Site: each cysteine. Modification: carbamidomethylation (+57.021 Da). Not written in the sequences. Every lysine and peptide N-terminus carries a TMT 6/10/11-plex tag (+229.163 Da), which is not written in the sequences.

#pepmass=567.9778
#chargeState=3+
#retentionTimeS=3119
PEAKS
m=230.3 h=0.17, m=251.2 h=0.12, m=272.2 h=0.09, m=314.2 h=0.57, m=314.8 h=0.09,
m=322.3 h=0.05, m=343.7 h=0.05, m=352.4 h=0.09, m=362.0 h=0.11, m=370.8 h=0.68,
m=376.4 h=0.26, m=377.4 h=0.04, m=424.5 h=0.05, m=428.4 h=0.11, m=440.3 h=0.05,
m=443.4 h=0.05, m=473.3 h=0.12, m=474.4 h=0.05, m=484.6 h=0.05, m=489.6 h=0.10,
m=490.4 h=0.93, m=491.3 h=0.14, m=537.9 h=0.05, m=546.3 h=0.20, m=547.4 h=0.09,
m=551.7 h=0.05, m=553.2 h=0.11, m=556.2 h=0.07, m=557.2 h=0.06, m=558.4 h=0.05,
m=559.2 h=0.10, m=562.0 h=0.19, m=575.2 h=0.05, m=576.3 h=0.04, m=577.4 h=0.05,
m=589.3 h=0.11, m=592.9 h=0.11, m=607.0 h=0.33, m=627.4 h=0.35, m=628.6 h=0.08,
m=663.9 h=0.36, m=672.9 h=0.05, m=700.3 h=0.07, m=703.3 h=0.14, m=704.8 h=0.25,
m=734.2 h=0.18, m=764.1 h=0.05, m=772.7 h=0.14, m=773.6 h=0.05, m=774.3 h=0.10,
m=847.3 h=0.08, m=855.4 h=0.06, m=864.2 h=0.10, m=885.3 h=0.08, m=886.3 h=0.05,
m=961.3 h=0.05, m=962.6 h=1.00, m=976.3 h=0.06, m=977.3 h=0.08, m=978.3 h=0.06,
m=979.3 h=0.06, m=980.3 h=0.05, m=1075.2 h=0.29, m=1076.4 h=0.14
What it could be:
1) CLCAIDIHNK	high, 99%
Chemical formula: C67[13C]8H126N18[15N]2O20S2 | Theoretical neutral mass: 1700.9108 Da | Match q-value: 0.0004 | Protein's organism: Homo sapiens | Order taken from the database: C1-A4
Assigned peaks:
- y3^2, 314.2
- y4^2, 370.8
- y1, 376.4
- y1 M+1, 377.4
- b5^2, 424.5
- y5^2, 428.4
- y2, 490.4
- y2 M+1, 491.3
- precursor-H2O^3, 562.0
- b8^2, 607.0
- y3, 627.4
- b9^2, 663.9
- b4, 734.2
- y5, 855.4
- b6, 962.6

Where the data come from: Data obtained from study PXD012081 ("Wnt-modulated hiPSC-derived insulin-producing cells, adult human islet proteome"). The biological source of the sample is Homo sapiens. Conditions of this sample: run type: fraction series; material: hiPSC-derived pancreatic endocrine cells and adult pancreatic islets (mixed in TMT pool); extract: basic pH reversed-phase peptide fraction. Peptides were produced with trypsin as the protease. Spectra were recorded on Orbitrap Fusion using CID fragmentation. Low-resolution MS/MS; allow 0.5 m/z on fragment masses.